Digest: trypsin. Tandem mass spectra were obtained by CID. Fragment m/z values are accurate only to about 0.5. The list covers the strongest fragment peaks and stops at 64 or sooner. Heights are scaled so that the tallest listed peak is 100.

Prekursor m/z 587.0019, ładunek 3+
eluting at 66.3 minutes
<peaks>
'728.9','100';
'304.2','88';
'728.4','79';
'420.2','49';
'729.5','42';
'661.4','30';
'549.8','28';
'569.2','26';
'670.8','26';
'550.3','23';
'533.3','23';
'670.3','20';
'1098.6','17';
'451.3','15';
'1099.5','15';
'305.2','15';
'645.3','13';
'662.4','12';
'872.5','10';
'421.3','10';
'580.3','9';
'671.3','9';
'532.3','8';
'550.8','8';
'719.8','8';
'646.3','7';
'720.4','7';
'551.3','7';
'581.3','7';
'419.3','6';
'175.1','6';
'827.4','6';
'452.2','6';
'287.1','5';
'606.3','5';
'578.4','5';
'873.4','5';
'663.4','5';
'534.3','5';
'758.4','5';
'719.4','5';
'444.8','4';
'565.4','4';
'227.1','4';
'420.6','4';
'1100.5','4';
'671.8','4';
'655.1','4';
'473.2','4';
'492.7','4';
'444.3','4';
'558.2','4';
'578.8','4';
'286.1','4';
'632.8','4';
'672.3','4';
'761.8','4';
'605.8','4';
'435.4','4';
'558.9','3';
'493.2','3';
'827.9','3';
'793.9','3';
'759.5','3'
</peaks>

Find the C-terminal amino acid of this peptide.
Residue: arginine (R).

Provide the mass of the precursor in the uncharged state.
1757.984 Da; that is (m/z − 1.00728) times 3.

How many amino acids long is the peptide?
Its length is 12 residues.

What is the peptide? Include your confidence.
DIK(tmtpro)PENLLLDER
Estimated confidence: 0.99
Close rivals: none close

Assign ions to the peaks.
175.1  y1
304.2  y2
419.3  y3
532.3  y4
645.3  y5
872.5  y7
1098.6  y9
549.8  y9²⁺
661.4  b3
444.3  b5²⁺
670.8  b9²⁺
728.9  b10²⁺
286.1  y2-H2O
287.1  y2-NH3
646.3  y5 M+1
662.4  b3 M+1
873.4  y7 M+1